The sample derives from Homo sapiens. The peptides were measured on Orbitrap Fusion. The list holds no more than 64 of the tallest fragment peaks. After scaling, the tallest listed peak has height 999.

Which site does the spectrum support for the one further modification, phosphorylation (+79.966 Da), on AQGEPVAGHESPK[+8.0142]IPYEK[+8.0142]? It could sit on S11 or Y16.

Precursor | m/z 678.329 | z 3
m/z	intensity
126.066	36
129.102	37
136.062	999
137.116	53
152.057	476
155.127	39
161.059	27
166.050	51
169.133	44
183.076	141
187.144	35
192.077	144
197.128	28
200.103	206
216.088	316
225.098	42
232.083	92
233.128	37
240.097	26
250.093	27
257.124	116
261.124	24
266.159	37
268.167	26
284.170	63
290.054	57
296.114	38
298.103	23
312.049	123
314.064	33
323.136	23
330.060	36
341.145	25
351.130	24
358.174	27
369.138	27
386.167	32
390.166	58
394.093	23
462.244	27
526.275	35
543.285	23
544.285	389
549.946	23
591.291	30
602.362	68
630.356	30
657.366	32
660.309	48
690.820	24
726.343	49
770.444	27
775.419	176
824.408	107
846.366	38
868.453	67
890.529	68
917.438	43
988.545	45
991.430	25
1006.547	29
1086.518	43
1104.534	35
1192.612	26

y4 at 544.285, y5 at 657.366 and y7 at 890.529 can be matched with the modification on S11, but not with it on Y16. Site: S11. Peptide: AQGEPVAGHES[+79.9663]PK[+8.0142]IPYEK[+8.0142].

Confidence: 99%
Assignments: y1 +K[+8.0142] at 155.127 | y2 +E at 284.170 | y4 +PY at 544.285 | y5 +I at 657.366 | y7 +PK[+8.0142] at 890.529 | y12^2 at 726.343 | y14^2 +PV at 824.408 | y16^2 +GE at 917.438 | b2 +AQ at 200.103 | b3 +G at 257.124 | b4 +E at 386.167 | y1-H2O at 137.116 | y2-H2O at 266.159 | y4-H2O at 526.275 | y14-H3PO4^2 at 775.419 | y16-H3PO4^2 at 868.453 | b2-NH3 at 183.076 | b3-NH3 at 240.097 | b4-NH3 at 369.138 | a4 at 358.174 | int(PVA) at 268.167 | int(PYE) at 390.166 | int(PVAGH) at 462.244 | int(PVAGHE) at 591.291